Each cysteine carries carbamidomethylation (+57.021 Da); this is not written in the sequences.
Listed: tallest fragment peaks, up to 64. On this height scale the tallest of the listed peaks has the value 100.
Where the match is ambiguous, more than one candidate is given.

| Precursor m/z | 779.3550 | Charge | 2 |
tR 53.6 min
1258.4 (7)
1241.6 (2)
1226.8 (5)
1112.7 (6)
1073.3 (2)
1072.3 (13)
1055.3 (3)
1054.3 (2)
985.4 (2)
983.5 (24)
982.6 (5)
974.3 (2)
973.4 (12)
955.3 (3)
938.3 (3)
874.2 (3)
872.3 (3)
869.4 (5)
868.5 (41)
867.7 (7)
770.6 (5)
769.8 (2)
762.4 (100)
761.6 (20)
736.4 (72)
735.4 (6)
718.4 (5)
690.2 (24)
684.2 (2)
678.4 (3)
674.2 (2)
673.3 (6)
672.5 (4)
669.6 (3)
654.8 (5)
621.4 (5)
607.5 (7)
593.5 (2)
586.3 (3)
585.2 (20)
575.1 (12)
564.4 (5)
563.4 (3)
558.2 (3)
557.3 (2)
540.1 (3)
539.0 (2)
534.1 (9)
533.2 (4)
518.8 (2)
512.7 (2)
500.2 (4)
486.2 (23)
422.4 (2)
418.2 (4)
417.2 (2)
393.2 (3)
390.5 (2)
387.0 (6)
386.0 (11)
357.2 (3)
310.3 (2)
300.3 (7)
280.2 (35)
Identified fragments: 868.5 y8, 983.5 y9, 690.2 b6, 486.2 y4, 585.2 y5, 1072.3 b10, 973.4 b9, 575.1 b5, 386.0 y7^2+, 1258.4 b12, 300.3 y2, 673.3 b6-NH3, 869.4 y8 M+1, 558.2 b5-NH3, 1055.3 b10-NH3, 678.4 y12^2+, 586.3 y5 M+1, 955.3 b9-H2O, 874.2 b8, 1073.3 b10 M+1, 1054.3 b10-H2O, 974.3 b9 M+1, 674.2 b6-NH3 M+1
Assignment: SDENEDPSVVGEFK(+6.02) (99%)
Modified residues: a heavy SILAC label on K14
Molecular formula: C59[13C]6H98N16O28
Precursor error: +1.1 ppm
Matched intensity: 39%
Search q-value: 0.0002

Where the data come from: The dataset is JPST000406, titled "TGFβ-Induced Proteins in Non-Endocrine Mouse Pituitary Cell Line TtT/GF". Sample organism: Mus musculus. Recorded for this sample: strain: TtT/GF; material: cultured cells; silac mix: vehicle (light) and SB431542 TGFβ receptor I inhibitor (heavy); fraction: fraction 1. Cleaved with trypsin. Spectrometer: LTQ Orbitrap. Low-resolution MS/MS; allow 0.5 m/z on fragment masses.